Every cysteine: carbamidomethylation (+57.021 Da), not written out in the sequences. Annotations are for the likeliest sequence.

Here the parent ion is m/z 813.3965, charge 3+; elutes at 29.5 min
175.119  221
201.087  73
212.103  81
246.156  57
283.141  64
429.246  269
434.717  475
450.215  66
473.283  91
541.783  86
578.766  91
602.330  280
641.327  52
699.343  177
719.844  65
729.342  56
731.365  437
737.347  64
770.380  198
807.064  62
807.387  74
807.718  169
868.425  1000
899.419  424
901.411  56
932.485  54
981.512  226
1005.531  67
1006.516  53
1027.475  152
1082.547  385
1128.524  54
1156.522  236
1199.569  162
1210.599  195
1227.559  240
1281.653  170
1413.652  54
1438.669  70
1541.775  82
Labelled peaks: 175.12 y1; 246.16 y2; 473.28 y4; 602.33 y5; 731.37 y6; 868.43 y7; 434.72 y7^2; 981.51 y8; 1082.55 y9; 541.78 y9^2; 1281.65 y11; 641.33 y11^2; 699.34 b6; 770.38 b7; 899.42 b8; 450.22 b8^2; 1027.48 b9; 1156.52 b10; 578.77 b10^2; 1227.56 b11; 1438.67 b13-H2O; 1128.52 a10; 1199.57 a11; 807.06 precursor-H2O^3; 807.39 precursor-NH3^3; 201.09 int EA; 807.72 precursor-NH3^3 13C
First choice: GLRDQEAEQEAQTIHEENIAR at M+1 90%
Chemical formula: C99H161N33O39
Monoisotopic mass: 2436.1629 Da
Source protein: RNA polymerase II-associated protein 1 (RPAP1, Q9BWH6)
Residues: 214-234
Taxon: Homo sapiens
Observed mass: 2437.168 Da (M+1 peak)

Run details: Taxon: Homo sapiens. Sample conditions: clinical group: rheumatoid arthritis; material: CD4+ T cells; treatment: tocilizumab; time: 4 months; method: LC-MS/MS Q Exactive. Digestion was done with trypsin. Fragment ions were generated by HCD.